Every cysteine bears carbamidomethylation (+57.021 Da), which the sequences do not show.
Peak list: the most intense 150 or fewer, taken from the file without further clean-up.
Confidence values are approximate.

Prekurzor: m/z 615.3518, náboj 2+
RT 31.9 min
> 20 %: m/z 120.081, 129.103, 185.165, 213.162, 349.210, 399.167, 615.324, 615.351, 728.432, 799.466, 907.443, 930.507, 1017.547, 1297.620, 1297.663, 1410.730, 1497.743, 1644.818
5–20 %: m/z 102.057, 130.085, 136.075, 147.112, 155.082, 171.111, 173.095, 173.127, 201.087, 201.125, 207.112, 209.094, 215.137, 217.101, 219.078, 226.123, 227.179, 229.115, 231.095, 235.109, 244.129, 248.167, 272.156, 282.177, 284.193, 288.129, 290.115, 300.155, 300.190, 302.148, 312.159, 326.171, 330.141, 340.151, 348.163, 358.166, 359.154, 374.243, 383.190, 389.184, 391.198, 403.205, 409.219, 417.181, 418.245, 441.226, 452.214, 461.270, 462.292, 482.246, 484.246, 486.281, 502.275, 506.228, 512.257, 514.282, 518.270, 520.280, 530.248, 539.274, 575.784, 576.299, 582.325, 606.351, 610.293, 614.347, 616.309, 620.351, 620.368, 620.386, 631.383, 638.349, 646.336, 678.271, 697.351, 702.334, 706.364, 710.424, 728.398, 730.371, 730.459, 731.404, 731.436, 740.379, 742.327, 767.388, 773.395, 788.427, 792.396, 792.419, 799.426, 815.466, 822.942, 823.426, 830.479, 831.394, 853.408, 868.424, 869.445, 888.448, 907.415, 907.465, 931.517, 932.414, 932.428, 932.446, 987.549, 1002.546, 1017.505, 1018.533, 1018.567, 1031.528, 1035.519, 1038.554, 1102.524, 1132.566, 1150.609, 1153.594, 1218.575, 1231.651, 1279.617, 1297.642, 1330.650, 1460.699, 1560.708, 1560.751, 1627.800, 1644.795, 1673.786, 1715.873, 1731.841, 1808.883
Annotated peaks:
728.43,y7
615.35,parent 2+
1017.55,y10
129.10,y1-H2O
213.16,b2
799.47,y8
930.51,y9
185.17,a2
300.19,b3
631.38,y6
147.11,y1
282.18,b3-H2O
502.28,b5
931.52,y9 M+1
461.27,y4
374.24,y3
606.35,parent-H2O 2+
710.42,y7-H2O
130.09,y1-NH3
Candidate: VLSMAPGLSNLK
How sure: very strong, 99%
Modifications: none
Elemental formula: C54H96N14O16S
Calculated monoisotopic mass: 1228.6849 Da
Precursor error: +3.3 ppm
Matched intensity: 22%
Bond coverage: 8 of 11
Observed mass: 1228.689 Da
Residues the ladder does not order: V1-L2, G7-L8, N10-L11

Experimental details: Organism(s): Schistosoma haematobium. Adult/egg ES from 72 h serum-free Basch culture, tegument by freeze/thaw/vortex, SEA by urea/SDS lysis; OFFGEL fractionation (24 fractions) or in-solution trypsin digest; C18 nanoLC, TripleTOF 5600 DDA (IDA, top 20). Peptides were produced with trypsin as the protease. Mass spectrometer: TripleTOF 5600.